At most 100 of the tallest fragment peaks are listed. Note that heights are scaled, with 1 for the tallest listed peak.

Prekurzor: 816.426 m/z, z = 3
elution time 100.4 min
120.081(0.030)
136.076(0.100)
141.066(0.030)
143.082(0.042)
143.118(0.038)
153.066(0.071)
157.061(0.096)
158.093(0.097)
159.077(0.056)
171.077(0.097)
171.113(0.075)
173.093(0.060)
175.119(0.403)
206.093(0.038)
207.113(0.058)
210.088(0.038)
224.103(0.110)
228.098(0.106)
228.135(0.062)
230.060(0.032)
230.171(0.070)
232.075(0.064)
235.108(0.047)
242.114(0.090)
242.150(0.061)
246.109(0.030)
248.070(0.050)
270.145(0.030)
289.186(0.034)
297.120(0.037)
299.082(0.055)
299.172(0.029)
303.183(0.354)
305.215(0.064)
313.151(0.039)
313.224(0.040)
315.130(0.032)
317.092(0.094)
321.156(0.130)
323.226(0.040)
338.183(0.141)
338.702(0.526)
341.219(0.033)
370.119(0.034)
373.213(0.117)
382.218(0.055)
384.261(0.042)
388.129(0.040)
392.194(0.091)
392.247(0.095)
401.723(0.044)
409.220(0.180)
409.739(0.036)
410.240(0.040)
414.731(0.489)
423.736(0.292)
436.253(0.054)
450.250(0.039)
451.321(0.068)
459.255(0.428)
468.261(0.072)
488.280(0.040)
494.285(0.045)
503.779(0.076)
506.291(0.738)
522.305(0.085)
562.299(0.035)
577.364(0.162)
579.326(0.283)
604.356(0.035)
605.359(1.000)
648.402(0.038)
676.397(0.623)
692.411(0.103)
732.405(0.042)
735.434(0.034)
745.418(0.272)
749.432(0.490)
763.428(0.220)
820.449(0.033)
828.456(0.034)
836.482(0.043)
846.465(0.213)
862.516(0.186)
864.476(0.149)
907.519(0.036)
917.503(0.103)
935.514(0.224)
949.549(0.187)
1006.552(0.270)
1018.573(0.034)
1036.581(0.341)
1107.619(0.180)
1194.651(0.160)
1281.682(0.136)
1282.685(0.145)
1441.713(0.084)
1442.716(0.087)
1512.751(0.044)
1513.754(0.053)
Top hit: [+304.2071]-SNVASTAAC[+57.0215]SSASSLGLGLAYR, probability 0.99
Monoisotopic mass: 2446.2447 Da; Cleavages seen: 21 of 21; Species: Rattus norvegicus; Observed mass: 2446.256 Da; Order taken from the database: none
Labelled peaks: 136.076 -> Imm-Y | 141.066 -> AS-H2O internal | 143.082 -> AA internal | 143.118 -> VA-CO internal | 158.093 -> y1-NH3 | 159.077 -> AS internal | 171.113 -> VA internal | 173.093 -> TA internal | 175.119 -> y1 | 207.113 -> AY-CO internal | 228.098 -> SSA-H2O internal | 228.135 -> GLG internal | 230.060 -> C[+57.0215]S-H2O internal | 232.075 -> AC[+57.0215] internal | 235.108 -> AY internal | 242.150 -> GLA internal | 246.109 -> SSA internal | 248.070 -> C[+57.0215]S internal | 305.215 -> tag ion | 321.156 -> y2-NH3 | 338.183 -> y2 | 341.219 -> LGLG internal | 392.194 -> y3-NH3 | 392.247 -> b1 | 409.220 -> y3 | 488.280 -> b2-H2O | 506.291 -> b2 | 522.305 -> y4 | 562.299 -> y5-NH3 | 577.364 -> a3 | 579.326 -> y5 | 605.359 -> b3 | 648.402 -> a4 | 676.397 -> b4 | 692.411 -> y6 | 732.405 -> y7-NH3 | 735.434 -> a5 | 745.418 -> b5-H2O | 749.432 -> y7 | 763.428 -> b5 | 836.482 -> a6 | 846.465 -> b6-H2O | 862.516 -> y8 | 864.476 -> b6 | 907.519 -> a7 | 917.503 -> b7-H2O | 935.514 -> b7 | 949.549 -> y9 | 1006.552 -> b8 | 1018.573 -> y10-H2O | 1036.581 -> y10 | 1107.619 -> y11 | 1194.651 -> y12 | 1281.682 -> y13 | 1282.685 -> y13 isotope | 1441.713 -> y14 | 1442.716 -> y14 isotope | 1512.751 -> y15 | 1513.754 -> y15 isotope

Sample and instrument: Material from Rattus norvegicus was analysed. Conditions of this sample: material: whole brain. Protease used: trypsin. Acquired on Orbitrap Fusion with HCD.